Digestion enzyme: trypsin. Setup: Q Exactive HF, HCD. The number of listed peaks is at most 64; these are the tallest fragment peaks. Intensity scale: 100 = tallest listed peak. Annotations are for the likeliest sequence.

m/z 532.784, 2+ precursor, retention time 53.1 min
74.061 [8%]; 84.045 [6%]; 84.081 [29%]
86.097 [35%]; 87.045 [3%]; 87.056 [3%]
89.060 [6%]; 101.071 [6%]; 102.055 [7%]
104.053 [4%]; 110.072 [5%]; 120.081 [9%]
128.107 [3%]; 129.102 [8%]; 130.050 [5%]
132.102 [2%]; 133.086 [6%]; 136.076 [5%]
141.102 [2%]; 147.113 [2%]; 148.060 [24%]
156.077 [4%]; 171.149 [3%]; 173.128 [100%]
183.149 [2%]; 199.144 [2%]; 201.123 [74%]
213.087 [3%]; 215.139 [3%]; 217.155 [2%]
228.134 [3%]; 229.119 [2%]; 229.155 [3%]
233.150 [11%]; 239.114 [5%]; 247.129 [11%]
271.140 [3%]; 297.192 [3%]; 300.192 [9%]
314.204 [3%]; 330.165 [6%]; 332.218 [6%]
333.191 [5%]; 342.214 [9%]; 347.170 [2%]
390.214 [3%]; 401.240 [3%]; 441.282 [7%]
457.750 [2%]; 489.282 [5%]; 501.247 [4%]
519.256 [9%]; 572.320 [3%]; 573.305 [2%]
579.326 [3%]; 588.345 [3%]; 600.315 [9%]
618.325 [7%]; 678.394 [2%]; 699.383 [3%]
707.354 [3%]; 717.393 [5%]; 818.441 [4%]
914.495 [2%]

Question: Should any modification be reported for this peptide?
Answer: Yes; a diglycine remnant of ubiquitin on K5.

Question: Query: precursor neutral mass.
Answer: Applying (m/z − 1.00728) × 2 yields 1063.553 Da.

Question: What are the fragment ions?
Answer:
y1	148.060
y2	247.129
b2	201.123
b3	330.165
b6	818.441
y1-H2O	130.050
y2-H2O	229.119
y5-H2O	717.393
a1	74.061
a2	173.128
int VV-CO	171.149
int VV	199.144
int K[GG]V	342.214
int FK[GG]	390.214
int K[GG]VV	441.282
int FK[GG]V	489.282
int EFK[GG]-H2O	501.247
int EFK[GG]	519.256
int VEFK[GG]	618.325
imm(E-H2O)	84.045
imm(E)	102.055
imm(F)	120.081

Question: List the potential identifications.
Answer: TVEFK[GG]VVE
Confidence: 0.99
Other candidates: none

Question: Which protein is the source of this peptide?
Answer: Transitional endoplasmic reticulum ATPase homolog 1 (cdc-48.1, P54811), residues 166 to 173 (other genes whose proteins hold it: 1).

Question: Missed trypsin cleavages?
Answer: No missed cleavages.